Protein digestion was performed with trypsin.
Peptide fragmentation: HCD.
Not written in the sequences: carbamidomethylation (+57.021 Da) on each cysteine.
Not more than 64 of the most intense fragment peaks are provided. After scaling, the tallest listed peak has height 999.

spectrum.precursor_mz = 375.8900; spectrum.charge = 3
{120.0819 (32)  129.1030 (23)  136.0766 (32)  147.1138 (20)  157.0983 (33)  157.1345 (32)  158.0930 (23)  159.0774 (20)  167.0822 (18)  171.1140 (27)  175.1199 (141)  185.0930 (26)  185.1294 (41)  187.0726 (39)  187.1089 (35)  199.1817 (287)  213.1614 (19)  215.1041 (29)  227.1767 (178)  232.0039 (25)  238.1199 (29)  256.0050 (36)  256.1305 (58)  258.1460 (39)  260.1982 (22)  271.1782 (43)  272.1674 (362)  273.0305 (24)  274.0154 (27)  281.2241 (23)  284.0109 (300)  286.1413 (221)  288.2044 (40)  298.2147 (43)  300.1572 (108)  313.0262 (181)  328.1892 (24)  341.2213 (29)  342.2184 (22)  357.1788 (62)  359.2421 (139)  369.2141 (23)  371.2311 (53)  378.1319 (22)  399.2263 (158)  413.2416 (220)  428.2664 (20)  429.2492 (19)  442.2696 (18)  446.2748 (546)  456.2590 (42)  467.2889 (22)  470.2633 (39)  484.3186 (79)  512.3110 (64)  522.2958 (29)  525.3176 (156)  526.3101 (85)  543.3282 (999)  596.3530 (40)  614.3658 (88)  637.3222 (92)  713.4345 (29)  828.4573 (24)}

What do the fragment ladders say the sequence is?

Given a precursor m/z of 375.8900 and a charge of 3+, the neutral mass equals 1124.648 Da.

y-ion series, C-terminus onward, starting at 19.018 (water plus a proton):
y1 175.1199: +156.1021 = R
y2 288.2044: +113.0845 = L/I
y3 359.2421: +71.0377 = A
y4 446.2748: +87.0327 = S
y5 543.3282: +97.0534 = P
y6 614.3658: +71.0376 = A
y7 713.4345: +99.0687 = V
y8 828.4573: +115.0228 = D
From the last y ion to the whole peptide (MH+): 297.20 = a gap, left open

b ions: N-terminus first, starting mass one proton (1.007):
b2 227.1767: +226.1694 = perhaps L/I + L/I
b3 298.2147: +71.0380 = A
b4 413.2416: +115.0269 = D
b5 512.3110: +99.0694 = V

Together the steps give [226.1694]ADVAPSALR, with each open stretch written as its mass. Each L may be isoleucine.

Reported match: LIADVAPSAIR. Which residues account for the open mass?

- LI: calculated 226.168, observed 226.1694
Calculated mass 1124.655 Da; observed 1124.648 Da.

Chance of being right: 90%
Explained peaks:
internal-PS-CO 157.10
internal-IA-CO 157.13
y1-NH3 158.09
internal-SA 159.08
internal-PS-H2O 167.08
internal-VA 171.11
y1 175.12
internal-PS 185.09
internal-IA 185.13
internal-AD 187.07
internal-DV-CO 187.11
a2 199.18
internal-DV 215.10
b2 227.18
internal-APS-H2O 238.12
internal-APS 256.13
y2-NH3 271.18
y5++ 272.17
internal-ADV 286.14
y2 288.20
b3 298.21
internal-IAD 300.16
y3-NH3 342.22
internal-ADVA 357.18
y3 359.24
internal-PSAI 369.21
internal-IADV 399.23
b4 413.24
y4-H2O 428.27
y4-NH3 429.25
y4 446.27
a5 484.32
b5 512.31
y5-H2O 525.32
y5 543.33
y6-H2O 596.35
y6 614.37
y7 713.43
y8 828.46